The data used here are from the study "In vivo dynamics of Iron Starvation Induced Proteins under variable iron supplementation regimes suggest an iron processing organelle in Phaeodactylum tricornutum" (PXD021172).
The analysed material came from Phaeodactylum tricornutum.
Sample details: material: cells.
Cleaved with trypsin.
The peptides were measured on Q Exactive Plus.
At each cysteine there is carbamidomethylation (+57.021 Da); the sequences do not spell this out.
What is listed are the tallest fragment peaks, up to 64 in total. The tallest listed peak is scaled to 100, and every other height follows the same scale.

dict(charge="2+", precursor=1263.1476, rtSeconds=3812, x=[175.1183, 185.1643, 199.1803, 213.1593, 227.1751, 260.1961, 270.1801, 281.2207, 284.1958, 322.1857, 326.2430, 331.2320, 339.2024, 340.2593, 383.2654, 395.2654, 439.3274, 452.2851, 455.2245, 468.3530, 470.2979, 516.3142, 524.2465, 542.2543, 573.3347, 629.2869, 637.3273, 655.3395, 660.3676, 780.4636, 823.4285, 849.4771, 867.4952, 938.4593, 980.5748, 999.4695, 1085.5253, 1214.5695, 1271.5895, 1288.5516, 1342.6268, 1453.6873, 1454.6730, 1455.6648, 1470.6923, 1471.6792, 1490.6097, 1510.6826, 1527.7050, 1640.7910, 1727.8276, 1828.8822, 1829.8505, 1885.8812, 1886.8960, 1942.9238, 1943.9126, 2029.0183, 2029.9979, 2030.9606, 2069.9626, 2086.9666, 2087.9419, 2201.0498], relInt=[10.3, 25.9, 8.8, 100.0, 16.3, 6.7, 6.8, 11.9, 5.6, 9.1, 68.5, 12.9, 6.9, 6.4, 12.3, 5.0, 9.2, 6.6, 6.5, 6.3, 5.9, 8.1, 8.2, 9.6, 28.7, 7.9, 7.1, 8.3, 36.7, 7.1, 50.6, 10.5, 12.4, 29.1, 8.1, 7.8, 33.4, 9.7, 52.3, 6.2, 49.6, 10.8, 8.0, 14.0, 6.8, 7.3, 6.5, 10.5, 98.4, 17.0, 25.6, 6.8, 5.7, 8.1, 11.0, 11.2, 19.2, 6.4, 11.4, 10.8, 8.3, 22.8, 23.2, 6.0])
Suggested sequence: VLLLGSGGTSIGQAGEFDYSGGQAIK, 0.99
Calculated monoisotopic mass: 2524.2809 Da
Precursor error: -0.1 ppm
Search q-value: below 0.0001
Residues the ladder does not order: V1-L2, G5-S6, G22-Q23, I25-K26
Labelled peaks:
- a2+, 185.1643
- internal LL-CO, 199.1803
- b2+, 213.1593
- internal LL, 227.1751
- y2+, 260.1961
- internal LLG, 284.1958
- b3+, 326.2430
- y3+, 331.2320
- internal LLL, 340.2593
- b4+, 439.3274
- y5+, 516.3142
- y6+, 573.3347
- y7+, 660.3676
- b9-H2O+, 780.4636
- y8+, 823.4285
- b10-H2O+, 867.4952
- y9+, 938.4593
- b11-H2O+, 980.5748
- y10+, 1085.5253
- y11+, 1214.5695
- y12+, 1271.5895
- y13+, 1342.6268
- y14+, 1470.6923
- y15-NH3+, 1510.6826
- y15+, 1527.7050
- y16+, 1640.7910
- y17+, 1727.8276
- y18+, 1828.8822
- y19+, 1885.8812
- y19+ 13C, 1886.8960
- y20+, 1942.9238
- y20+ 13C, 1943.9126
- y22+, 2086.9666